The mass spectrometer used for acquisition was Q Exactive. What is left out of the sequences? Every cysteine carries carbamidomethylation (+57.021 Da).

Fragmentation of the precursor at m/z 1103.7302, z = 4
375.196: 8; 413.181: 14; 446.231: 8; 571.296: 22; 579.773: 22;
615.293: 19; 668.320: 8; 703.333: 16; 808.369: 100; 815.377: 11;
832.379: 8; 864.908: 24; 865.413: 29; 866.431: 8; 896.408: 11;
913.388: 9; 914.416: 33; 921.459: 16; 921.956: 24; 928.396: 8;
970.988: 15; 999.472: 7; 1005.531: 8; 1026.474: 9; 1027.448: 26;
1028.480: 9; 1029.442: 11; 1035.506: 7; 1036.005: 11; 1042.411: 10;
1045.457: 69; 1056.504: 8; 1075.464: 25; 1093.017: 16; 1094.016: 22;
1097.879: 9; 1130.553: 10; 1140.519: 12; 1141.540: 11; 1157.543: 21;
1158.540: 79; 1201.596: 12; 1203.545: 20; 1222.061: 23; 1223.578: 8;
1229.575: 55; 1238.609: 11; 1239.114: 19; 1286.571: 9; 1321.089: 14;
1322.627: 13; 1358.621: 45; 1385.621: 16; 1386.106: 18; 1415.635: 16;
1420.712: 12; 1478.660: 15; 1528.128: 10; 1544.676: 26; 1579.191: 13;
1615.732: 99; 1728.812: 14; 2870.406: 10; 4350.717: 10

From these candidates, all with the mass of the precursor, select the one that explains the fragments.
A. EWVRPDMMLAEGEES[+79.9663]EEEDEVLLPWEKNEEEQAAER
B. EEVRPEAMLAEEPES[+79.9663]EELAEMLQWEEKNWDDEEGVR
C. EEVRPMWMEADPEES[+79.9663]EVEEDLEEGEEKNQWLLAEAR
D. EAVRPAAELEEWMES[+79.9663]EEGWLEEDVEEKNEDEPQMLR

A, i.e. EWVRPDMMLAEGEES[+79.9663]EEEDEVLLPWEKNEEEQAAER.

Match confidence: 0.99
Peak assignments: y3 at 375.196, y4 at 446.231, y6 at 703.333, y7 at 832.379, y9 at 1075.464, y10 at 1203.545, y13 at 1615.732, y13²⁺ at 808.369, y14 at 1728.812, y14²⁺ at 864.908, y15²⁺ at 921.459, y16²⁺ at 970.988, y17²⁺ at 1035.506, y18²⁺ at 1093.017, y19²⁺ at 1157.543, y20²⁺ at 1222.061, y21²⁺ at 1286.571, b4 at 571.296, b7 at 914.416, b8 at 1045.457, b9 at 1158.540, b9²⁺ at 579.773, b10 at 1229.575, b10²⁺ at 615.293, b11 at 1358.621, b12 at 1415.635, b13 at 1544.676, y22-H3PO4²⁺ at 1321.089, y23-H3PO4²⁺ at 1385.621, y25-H3PO4²⁺ at 1478.660, b7-H2O at 896.408, b8-H2O at 1027.448, b9-H2O at 1140.519, a9 at 1130.553, a10 at 1201.596, internal PWE at 413.181, y14²⁺ 13C at 865.413, y15²⁺ 13C at 921.956, y17²⁺ 13C at 1036.005, b9-H2O 13C at 1141.540, y23-H3PO4²⁺ 13C at 1386.106